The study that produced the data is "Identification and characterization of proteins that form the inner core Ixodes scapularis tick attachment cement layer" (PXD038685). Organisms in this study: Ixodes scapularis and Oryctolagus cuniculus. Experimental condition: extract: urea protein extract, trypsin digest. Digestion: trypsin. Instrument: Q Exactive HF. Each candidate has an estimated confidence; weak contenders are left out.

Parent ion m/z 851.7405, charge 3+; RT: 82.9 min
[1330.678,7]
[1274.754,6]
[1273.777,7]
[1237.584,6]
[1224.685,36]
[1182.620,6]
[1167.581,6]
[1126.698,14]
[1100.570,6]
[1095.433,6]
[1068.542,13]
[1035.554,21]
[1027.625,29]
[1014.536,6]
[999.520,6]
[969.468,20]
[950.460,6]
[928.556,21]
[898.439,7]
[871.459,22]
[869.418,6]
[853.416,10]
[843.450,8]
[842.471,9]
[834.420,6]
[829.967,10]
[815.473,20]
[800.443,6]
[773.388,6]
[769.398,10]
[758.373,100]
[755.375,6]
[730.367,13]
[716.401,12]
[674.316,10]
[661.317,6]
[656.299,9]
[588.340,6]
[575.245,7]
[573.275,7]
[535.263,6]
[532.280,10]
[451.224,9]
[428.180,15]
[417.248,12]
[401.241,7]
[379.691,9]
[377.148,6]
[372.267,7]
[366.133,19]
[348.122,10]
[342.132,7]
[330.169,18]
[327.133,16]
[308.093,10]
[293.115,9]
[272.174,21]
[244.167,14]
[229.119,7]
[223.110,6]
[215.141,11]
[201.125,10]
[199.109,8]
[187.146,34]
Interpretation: TLDLEEVHDANTDTQLPEDLER
Assignment confidence: 0.90
Modified residues: none; Chemical formula: C106H169N29O44; Calculated monoisotopic mass: 2552.1878 Da; Mass error: +4.6 ppm; Explained intensity: 31%; Cleavages seen: 10 of 21; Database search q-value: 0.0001; Precursor neutral mass: 2552.200 Da; Residues whose order the peaks leave open: T1-L2, L4-N11, T12-D13, L20-R22
Interpreted peaks: a2 at 187.15; b2 at 215.14; b3 at 330.17; int(PED) at 342.13; y6 2+ at 379.69; y3 at 417.25; y4 at 532.28; y5 at 661.32; y6 at 758.37; y7 at 871.46; y8 at 999.52; y9 at 1100.57; b11 at 1237.58